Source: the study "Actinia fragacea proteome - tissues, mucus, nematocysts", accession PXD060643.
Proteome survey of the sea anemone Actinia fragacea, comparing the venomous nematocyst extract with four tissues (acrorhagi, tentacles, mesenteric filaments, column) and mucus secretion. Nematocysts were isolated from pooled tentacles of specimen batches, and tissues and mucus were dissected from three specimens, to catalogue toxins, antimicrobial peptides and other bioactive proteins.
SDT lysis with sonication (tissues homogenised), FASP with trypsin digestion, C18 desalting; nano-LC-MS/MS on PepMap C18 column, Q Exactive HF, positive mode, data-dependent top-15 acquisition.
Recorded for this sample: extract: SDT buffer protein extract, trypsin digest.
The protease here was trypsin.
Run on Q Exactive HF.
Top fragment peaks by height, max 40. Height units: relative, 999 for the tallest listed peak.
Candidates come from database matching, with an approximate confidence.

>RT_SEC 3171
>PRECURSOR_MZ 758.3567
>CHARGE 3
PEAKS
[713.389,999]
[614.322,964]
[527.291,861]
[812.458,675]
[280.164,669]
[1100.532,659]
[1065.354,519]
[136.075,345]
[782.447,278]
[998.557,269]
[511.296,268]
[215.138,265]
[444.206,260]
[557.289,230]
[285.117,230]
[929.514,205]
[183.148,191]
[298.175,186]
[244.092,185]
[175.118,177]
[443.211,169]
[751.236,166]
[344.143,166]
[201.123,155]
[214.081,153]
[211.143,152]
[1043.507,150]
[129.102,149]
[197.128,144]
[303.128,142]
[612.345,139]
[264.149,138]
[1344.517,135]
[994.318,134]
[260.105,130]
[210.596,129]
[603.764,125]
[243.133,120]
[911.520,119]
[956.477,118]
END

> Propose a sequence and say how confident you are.
VC(+57.02)DC(+57.02)SEAGDAPLSVVVSPPTGR - 0.99

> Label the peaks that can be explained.
* 175.118 = y1
* 183.148 = int PL-CO
* 201.123 = int LS
* 211.143 = int PL
* 244.092 = int AGD
* 260.105 = b2
* 264.149 = y5^2+
* 280.164 = int PLS-H2O
* 298.175 = int PLS
* 527.291 = y5
* 614.322 = y6
* 713.389 = y7
* 751.236 = b6
* 812.458 = y8
* 911.520 = y9
* 994.318 = b9
* 998.557 = y10
* 1065.354 = b10
* 1344.517 = b13-H2O